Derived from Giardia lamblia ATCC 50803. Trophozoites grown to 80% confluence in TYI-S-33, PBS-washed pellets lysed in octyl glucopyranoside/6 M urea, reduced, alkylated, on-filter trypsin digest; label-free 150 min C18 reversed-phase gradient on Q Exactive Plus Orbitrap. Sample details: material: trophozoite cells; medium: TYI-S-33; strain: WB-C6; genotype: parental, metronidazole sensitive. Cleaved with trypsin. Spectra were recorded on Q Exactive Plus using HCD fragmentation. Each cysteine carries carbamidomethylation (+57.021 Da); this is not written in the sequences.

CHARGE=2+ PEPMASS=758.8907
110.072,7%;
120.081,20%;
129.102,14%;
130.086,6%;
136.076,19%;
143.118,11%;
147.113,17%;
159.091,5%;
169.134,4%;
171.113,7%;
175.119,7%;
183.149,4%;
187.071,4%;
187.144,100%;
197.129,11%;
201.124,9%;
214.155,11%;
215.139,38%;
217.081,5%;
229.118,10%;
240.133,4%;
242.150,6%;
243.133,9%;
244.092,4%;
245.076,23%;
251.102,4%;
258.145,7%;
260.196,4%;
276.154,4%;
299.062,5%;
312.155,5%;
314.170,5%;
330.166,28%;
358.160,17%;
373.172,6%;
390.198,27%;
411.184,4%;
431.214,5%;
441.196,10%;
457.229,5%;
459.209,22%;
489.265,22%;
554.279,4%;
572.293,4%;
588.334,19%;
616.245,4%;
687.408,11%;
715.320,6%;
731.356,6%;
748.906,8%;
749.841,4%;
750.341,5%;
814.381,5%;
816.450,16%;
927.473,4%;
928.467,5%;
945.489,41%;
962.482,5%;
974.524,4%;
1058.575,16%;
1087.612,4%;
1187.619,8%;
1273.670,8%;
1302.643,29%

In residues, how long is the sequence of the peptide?
The peptide is 13 residues long.

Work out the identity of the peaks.
a2 (187.14), y8 (945.49), b2 (215.14), y11 (1302.64), b3 (330.17), y3 (390.20), internal-DE (245.08), y4 (489.27), b4 (459.21), y5 (588.33), y1 (147.11), internal-LDE (358.16), y9 (1058.58), y7 (816.45), y1-H2O (129.10), b2-H2O (197.13), y6 (687.41), b4-H2O (441.20), internal-LD (229.12), internal-LD-CO (201.12), internal-EI (243.13), y10 (1187.62), y2-H2O (258.15), y3-NH3 (373.17), y1-NH3 (130.09), a4 (431.21), y8-NH3 (928.47), b3-H2O (312.16), internal-DE-CO (217.08), internal-EEVV (457.23), y2 (276.15), y8-H2O (927.47), b5-H2O (554.28), internal-NE (244.09), b5 (572.29)

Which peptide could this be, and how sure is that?
TLDEIEEVVVNEK (prob. 99%)

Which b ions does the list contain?
b2, b3, b4 and b5.

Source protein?
Hexose transporter (GL50803_0011540, A8B299, Giardia intestinalis), residues 488 to 500.

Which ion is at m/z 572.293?
The ion b5 accounts for m/z 572.293: the first 5 residues (TLDEI), charge 1+.